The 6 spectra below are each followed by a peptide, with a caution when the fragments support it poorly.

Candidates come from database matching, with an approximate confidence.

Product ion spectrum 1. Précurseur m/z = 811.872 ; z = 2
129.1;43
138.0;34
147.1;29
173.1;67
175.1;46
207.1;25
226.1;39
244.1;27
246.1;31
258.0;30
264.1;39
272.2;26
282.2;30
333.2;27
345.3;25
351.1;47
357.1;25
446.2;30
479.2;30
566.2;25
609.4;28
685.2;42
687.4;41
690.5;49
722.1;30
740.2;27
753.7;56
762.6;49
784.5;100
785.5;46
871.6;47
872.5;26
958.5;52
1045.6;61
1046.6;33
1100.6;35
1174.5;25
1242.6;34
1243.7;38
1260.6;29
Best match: not identified
Precursor neutral mass: 1621.729 Da

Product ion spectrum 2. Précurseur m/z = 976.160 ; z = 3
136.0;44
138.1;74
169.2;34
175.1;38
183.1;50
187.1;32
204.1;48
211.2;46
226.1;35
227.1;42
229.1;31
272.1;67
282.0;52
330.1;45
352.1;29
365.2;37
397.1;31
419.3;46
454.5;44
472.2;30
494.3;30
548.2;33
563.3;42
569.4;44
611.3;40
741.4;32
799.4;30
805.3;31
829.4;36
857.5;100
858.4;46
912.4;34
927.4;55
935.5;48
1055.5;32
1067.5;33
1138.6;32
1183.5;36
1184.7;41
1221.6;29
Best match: unknown
Precursor neutral mass: 2925.458 Da

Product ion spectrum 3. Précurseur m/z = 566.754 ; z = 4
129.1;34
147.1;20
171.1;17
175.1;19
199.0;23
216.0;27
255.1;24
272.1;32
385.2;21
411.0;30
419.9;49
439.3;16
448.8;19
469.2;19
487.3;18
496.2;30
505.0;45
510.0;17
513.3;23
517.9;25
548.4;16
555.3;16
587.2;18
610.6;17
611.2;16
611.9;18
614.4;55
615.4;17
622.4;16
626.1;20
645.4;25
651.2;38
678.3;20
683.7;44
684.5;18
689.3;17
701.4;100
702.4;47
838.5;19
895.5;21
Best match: TNS(ph)SDSERSPDLGHSTQIPR
Reliability: 35%
Alternative assignments: TNSS(ph)DSERSPDLGHSTQIPR [30%]; TNSSDSERS(ph)PDLGHSTQIPR [30%]
The doubt is over which residue is modified.
Precursor neutral mass: 2262.987 Da
Fragment annotation (best match):
y1 175.1
y2 272.1
y3 385.2
y4 513.3
y5 614.4
y6 701.4
y7 838.5
y7^2 419.9
y8 895.5
y9^2 505.0
y11^2 611.2
y18^3 683.7
b2 216.0
y2-NH3 255.1
y12-H2O^2 645.4
b2-NH3 199.0
y5 M+1 615.4
y6 M+1 702.4

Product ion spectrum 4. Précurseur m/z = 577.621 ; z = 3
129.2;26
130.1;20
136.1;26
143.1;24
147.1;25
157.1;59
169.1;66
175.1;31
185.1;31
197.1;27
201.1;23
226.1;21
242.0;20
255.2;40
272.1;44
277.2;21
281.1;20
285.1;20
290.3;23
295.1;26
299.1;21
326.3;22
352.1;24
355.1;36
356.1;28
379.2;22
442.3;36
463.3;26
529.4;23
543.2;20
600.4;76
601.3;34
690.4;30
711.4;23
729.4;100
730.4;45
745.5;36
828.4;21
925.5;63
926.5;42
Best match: ALQTS(ph)PQPVEGTGLPR
Reliability: 85%
Alternative assignments: ALQT(ph)SPQPVEGTGLPR [15%]
The doubt is over which residue is modified.
Calculated mass: 1729.8400 Da
Precursor neutral mass: 1729.841 Da
Fragment annotation (best match):
y1 175.1
y2 272.1
y4 442.3
y5 543.2
y6 600.4
y7 729.4
y8 828.4
y9 925.5
y9^2 463.3
b2 185.1
y2-NH3 255.2
y7-H2O 711.4
b3-H2O 295.1
a3 285.1
y1-H2O or a2 157.1
y6 M+1 601.3
y9 M+1 926.5

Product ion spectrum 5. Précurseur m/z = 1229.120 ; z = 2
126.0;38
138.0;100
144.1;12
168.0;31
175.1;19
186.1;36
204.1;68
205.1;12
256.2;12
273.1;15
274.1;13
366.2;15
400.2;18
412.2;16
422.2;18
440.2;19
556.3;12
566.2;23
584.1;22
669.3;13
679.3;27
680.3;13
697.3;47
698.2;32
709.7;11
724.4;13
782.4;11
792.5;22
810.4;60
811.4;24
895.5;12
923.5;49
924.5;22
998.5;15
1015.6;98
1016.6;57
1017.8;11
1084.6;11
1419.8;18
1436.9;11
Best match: unidentified
Precursor neutral mass: 2456.225 Da

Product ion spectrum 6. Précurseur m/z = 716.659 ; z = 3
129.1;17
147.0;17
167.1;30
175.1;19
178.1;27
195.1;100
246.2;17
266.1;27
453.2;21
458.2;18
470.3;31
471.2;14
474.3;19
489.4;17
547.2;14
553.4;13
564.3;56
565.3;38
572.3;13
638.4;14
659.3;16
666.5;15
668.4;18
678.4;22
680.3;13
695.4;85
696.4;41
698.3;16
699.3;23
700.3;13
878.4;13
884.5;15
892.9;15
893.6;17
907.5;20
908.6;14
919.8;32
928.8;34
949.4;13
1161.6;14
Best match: unidentified
Precursor neutral mass: 2146.955 Da

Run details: Species of origin: Mus musculus. Note that the instrument was Orbitrap Fusion Lumos. Fragment masses are of low resolution, good to about 0.5 m/z.